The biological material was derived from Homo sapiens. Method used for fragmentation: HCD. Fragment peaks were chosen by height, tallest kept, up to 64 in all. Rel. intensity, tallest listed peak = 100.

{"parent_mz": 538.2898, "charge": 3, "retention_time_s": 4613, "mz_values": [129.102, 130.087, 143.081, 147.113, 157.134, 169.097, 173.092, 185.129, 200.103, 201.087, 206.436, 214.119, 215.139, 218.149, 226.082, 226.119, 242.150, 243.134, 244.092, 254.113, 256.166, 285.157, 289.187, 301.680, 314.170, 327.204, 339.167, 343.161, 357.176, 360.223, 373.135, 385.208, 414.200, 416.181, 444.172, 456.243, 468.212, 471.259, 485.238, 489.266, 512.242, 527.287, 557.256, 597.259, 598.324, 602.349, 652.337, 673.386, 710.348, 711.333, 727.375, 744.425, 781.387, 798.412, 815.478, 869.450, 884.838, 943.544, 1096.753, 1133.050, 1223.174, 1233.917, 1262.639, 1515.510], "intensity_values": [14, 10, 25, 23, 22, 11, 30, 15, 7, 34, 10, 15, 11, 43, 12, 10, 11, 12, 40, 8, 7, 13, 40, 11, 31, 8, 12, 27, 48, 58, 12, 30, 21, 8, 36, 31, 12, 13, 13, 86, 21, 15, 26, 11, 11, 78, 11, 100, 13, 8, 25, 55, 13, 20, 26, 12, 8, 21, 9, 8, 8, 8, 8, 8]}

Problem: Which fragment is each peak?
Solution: y1 147.113; y2 218.149; y3 289.187; y4 360.223; y5 489.266; y6 602.349; y6++ 301.680; y7 673.386; y8 744.425; b2 201.087; b4 444.172; b5 557.256; y1-H2O 129.102; y1-NH3 130.087; y5-H2O 471.259; b6-H2O 652.337; a2 173.092; a4 416.181; internal AA 143.081; internal AI-CO 157.134; internal AI 185.129; internal GAA 200.103; internal AAA 214.119; internal EL-CO 215.139; internal EN-H2O 226.082; internal LGA 242.150; internal EL 243.134; internal EN 244.092; internal AAI 256.166; internal AAAA 285.157; internal AIE 314.170; internal AAAI 327.204; internal NEL-H2O 339.167; internal EAAA 343.161; internal NEL 357.176; internal ENE 373.135; internal AAIE 385.208

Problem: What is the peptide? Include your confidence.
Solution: AENELLGAAAAIEAAAK [99%]

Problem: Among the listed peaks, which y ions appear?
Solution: y1, y2, y3, y4, y5, y6, y7 and y8.